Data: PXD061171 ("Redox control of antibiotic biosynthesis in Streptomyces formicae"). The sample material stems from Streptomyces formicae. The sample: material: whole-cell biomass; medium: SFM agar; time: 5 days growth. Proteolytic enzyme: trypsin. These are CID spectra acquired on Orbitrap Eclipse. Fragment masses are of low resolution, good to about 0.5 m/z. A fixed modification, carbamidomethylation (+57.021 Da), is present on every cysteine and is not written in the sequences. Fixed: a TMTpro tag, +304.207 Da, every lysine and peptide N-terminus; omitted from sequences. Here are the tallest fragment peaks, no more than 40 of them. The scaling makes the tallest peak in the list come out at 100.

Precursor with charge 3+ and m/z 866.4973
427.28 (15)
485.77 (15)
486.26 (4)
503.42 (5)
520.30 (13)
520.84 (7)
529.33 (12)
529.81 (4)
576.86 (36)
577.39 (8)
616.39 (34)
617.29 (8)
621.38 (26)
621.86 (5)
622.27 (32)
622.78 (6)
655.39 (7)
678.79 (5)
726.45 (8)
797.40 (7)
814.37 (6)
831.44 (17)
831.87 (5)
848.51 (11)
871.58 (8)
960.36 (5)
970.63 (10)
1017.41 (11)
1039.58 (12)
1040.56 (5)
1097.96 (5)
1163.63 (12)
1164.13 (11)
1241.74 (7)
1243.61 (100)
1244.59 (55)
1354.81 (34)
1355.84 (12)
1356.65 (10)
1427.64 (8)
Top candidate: VVLPTGVSIALPEGYAAFVHPR
Confidence in the match: 99%
Modifications: only the fixed ones
Calculated monoisotopic mass: 2596.4702 Da
Mass error: -0.0 ppm
Matched intensity: 73%
Bond coverage: 13 of 21
Source protein: Deoxyuridine 5'-triphosphate nucleotidohydrolase (dut, A0A291QHV0)
Protein positions: 47-68
Neutral mass: 2596.470 Da
Order not fixed by the main ion series: V1-V2, P4-G6, P12-E13, F18-H20, P21-R22
Identified fragments: 655.39 y5; 797.40 y7 +AA; 960.36 y8 +Y; 1017.41 y9 +G; 1243.61 y11 +PE; 622.27 y11 2+; 678.79 y12 2+ +L; 1427.64 y13 +A; 503.42 b2 +VV; 616.39 b3 +L; 871.58 b6 +PTG; 970.63 b7 +V; 485.77 b7 2+; 529.33 b8 2+ +S; 1241.74 b10 +IA; 621.38 b10 2+; 1354.81 b11 +L; 1163.63 b20 2+; 1039.58 b8-H2O; 726.45 y6 or b12 2+; 617.29 b3 isotope; 1040.56 b8-H2O isotope; 1244.59 y11 isotope; 1355.84 b11 isotope